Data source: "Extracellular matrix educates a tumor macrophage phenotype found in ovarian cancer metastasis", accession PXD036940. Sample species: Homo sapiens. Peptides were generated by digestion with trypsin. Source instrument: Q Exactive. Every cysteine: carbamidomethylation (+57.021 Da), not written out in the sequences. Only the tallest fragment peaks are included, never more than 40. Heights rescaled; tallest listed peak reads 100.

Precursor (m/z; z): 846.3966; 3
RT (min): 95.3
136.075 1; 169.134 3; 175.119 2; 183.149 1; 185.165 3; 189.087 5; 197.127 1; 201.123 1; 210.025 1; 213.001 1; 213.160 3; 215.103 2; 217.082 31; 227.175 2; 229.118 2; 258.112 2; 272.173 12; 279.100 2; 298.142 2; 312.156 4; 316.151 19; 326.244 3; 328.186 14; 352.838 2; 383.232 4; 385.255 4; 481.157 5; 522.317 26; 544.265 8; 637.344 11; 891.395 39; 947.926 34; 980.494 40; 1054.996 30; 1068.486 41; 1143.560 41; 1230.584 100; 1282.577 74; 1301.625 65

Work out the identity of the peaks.
y1	175.12
y2	272.17
y3	385.26
y4	522.32
y5	637.34
y8	980.49
y9	1143.56
y10	1230.58
y11	1301.63
y15²⁺	891.40
y16²⁺	947.93
y18²⁺	1055.00
b2	217.08
b3	316.15
b5	544.27
b3-H2O	298.14
a2	189.09
int VL-CO	185.17
int LS	201.12
int VL	213.16
int DV	215.10
int EV	229.12
int DY	279.10
int VLD	328.19
int SDYD	481.16
immonium Y	136.08

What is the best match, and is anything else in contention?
{"SEVLDVLSDYDASYNTQDHLPR": "99%"}

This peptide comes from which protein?
Dynamin-like GTPase OPA1, mitochondrial (OPA1, O60313), residues 269 to 290.